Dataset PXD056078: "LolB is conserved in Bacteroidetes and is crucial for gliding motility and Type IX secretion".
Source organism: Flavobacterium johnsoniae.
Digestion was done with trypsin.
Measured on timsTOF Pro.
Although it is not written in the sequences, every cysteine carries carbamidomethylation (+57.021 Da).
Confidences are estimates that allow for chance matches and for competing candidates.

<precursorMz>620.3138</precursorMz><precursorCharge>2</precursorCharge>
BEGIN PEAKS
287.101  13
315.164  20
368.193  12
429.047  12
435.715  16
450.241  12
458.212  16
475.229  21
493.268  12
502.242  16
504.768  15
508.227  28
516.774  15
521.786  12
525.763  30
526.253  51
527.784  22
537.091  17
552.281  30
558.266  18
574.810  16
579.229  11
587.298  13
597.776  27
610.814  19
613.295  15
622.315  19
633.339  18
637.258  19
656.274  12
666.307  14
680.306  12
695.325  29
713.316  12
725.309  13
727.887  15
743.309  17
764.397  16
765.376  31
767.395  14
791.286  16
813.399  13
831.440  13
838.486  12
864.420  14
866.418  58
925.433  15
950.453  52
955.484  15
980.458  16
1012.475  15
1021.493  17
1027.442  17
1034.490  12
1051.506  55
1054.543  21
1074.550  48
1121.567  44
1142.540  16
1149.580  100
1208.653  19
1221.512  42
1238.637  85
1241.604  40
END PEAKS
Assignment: GQVVIDKSEAVA + an aluminium ion in place of three protons (+23.958 Da) (site open), 0.90
Observed mass: 1238.613 Da
Fragment matches:
* 526.253 = b10^2+
* 527.784 = y10^2+
* 587.298 = y6-NH3
* 725.309 = y7-H2O
* 743.309 = y7
* 764.397 = b7
* 955.484 = y9
* 980.458 = b9
* 1034.490 = b10-NH3
* 1051.506 = b10
* 1054.543 = y10